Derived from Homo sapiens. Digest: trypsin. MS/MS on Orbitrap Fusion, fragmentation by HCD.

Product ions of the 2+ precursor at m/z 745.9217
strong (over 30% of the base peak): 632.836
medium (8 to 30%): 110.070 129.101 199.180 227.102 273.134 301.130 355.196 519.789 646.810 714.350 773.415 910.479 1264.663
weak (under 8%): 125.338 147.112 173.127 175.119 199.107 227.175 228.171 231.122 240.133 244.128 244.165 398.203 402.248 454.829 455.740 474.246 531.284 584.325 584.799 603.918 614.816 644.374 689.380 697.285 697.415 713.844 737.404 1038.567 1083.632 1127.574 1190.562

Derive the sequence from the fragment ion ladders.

Precursor (2+) at m/z 745.9217: neutral mass 1489.829 Da.

y ladder from the C-terminus, baseline water + proton = 19.018:
y1 175.119: +156.101 = R
y3 402.248: +227.129 = a gap that may be A + R, or L/I + N, or Q + V (this step gives no order)
y4 531.284: +129.036 = E
y5 644.374: +113.090 = L/I
y6 773.415: +129.041 = E
y7 910.479: +137.064 = H
y8 1038.567: +128.088 = K
y10 1264.663: +226.096 = a gap that may be E + P (this step gives no order)
Delta (MH+ - last y): 226.17 = tentatively L/I + L/I

Reading, N- to C-terminus: [226.17][226.096]KHELE[227.129]R (unresolved stretches are given as masses). Leu and Ile weigh the same, so both are written L.

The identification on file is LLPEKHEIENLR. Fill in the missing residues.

226.17 Da is LL, whose residues add up to 226.168.
226.096 Da is PE, whose residues add up to 226.095.
227.129 Da is NL, whose residues add up to 227.127.
Peptide mass: 1489.825 Da (calculated).

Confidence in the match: very high, 99%
Identified fragments:
* 175.12 = y1
* 402.25 = y3
* 531.28 = y4
* 644.37 = y5
* 773.42 = y6
* 910.48 = y7
* 455.74 = y7++
* 1038.57 = y8
* 519.79 = y8++
* 1264.66 = y10
* 632.84 = y10++
* 689.38 = y11++
* 227.18 = b2
* 199.18 = a2
* 737.40 = precursor-NH3++
* 199.11 = int PE-CO
* 227.10 = int PE
* 355.20 = int PEK
* 110.07 = immonium H